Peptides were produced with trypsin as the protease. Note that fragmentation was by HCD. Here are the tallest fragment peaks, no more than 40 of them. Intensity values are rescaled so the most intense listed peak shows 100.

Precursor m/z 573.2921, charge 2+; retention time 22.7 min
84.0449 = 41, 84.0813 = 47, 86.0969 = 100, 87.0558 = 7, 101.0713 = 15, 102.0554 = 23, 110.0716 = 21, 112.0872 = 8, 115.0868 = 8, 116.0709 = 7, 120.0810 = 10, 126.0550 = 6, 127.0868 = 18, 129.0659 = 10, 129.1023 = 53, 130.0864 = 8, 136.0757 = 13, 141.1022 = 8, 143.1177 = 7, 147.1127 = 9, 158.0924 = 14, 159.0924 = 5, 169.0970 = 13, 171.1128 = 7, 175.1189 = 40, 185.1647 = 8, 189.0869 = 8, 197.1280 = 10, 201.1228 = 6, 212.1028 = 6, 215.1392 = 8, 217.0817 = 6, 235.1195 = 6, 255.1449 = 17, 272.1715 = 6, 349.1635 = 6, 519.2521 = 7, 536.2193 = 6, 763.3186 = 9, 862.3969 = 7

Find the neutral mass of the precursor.
That works out to 1144.570 Da: (m/z − 1.00728) × 2.

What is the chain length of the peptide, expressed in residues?
Its length is 11 residues.

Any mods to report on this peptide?
No, none to report.

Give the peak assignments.
y(1) (175.1189) | y(5) (519.2521) | y(7) (763.3186) | y(8) (862.3969) | b(2) (171.1128) | y(1)-17 (158.0924) | a(2) (143.1177) | immonium E-18 (84.0449) | immonium L/I (86.0969) | immonium E (102.0554) | immonium R-17 (112.0872)

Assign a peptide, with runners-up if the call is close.
LGLVEDSEGAR [0.98]

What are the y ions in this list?
y1, y5, y7 and y8.